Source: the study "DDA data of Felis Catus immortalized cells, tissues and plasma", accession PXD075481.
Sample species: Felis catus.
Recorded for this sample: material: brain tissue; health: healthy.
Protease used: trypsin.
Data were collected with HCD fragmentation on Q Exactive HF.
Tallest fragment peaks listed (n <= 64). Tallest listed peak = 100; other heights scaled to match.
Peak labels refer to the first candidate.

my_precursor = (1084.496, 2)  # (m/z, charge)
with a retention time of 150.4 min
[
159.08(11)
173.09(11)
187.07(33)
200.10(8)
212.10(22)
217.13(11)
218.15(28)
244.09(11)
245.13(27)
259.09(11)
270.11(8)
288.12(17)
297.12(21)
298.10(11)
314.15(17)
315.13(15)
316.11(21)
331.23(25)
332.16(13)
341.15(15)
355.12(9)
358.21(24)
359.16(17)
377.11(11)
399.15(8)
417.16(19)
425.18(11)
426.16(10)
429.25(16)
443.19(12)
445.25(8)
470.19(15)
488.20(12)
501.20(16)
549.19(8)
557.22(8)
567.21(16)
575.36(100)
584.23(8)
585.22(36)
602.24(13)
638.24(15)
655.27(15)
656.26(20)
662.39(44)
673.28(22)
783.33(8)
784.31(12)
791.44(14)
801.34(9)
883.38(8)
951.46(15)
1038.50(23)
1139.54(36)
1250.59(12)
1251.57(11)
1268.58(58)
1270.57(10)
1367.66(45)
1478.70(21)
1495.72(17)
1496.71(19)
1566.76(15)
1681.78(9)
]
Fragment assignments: {"218.15": "y2", "331.23": "y3", "575.36": "y5", "662.39": "y6", "951.46": "y8", "1038.50": "y9", "1139.54": "y10", "1268.58": "y11", "1367.66": "y12", "1495.72": "y13", "1566.76": "y14", "173.09": "b2", "359.16": "b4", "488.20": "b5", "602.24": "b6", "673.28": "b7", "801.34": "b8", "1478.70": "y13-17", "212.10": "b3-18", "341.15": "b4-18", "470.19": "b5-18", "584.23": "b6-18", "585.22": "b6-17", "655.27": "b7-18", "656.26": "b7-17", "783.33": "b8-18", "784.31": "b8-17", "883.38": "b9-17", "159.08": "int. TG", "187.07": "int. GE", "200.10": "int. AQ", "217.13": "int. PF-28", "244.09": "int. EN", "245.13": "int. PF", "259.09": "int. EE", "270.11": "int. TGE-18", "288.12": "int. TGE", "297.12": "int. ENA-18", "298.10": "int. GEE-18", "314.15": "int. NAQ", "315.13": "int. ENA", "316.11": "int. GEE", "332.16": "int. SPF", "358.21": "int. PFL", "377.11": "int. SC[Carbamidomethyl]E", "417.16": "int. TGEE", "429.25": "int. PFLA", "443.19": "int. ENAQ", "445.25": "int. SPFL", "1496.71": "y13 M+1"}
Possible peptides:
* ATGEENAQVETSC[Carbamidomethyl]ESPFLAK (99%)
Chemical formula: C90H142N24O36S
Calculated mass: 2166.9739 Da
Intensity explained: 87%
Bond coverage: 14 of 19
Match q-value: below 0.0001